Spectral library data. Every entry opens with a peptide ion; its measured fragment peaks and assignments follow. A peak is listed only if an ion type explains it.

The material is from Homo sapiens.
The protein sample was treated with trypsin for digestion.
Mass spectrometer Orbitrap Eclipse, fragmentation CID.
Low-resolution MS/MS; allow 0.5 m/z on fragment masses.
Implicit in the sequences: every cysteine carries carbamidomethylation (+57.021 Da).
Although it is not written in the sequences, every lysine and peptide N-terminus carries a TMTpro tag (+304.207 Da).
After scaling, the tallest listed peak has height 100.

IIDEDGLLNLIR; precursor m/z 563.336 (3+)
288.24 22 y2
401.31 11 y3
418.30 8 b1
474.22 19 b6 2+
515.35 59 y4
516.41 16 y4 13C
531.00 100 b7 2+
578.48 9 b8-H2O 2+
587.42 41 b8 2+
628.45 78 y5
629.42 22 y5 13C
644.47 18 b9 2+
646.41 8 b3
692.06 9 b10-H2O 2+
701.03 92 b10 2+
757.60 66 b11 2+
798.58 8 y7
947.53 43 b6
948.54 12 b6 13C
1060.59 11 b7
Confidence in the match: 99%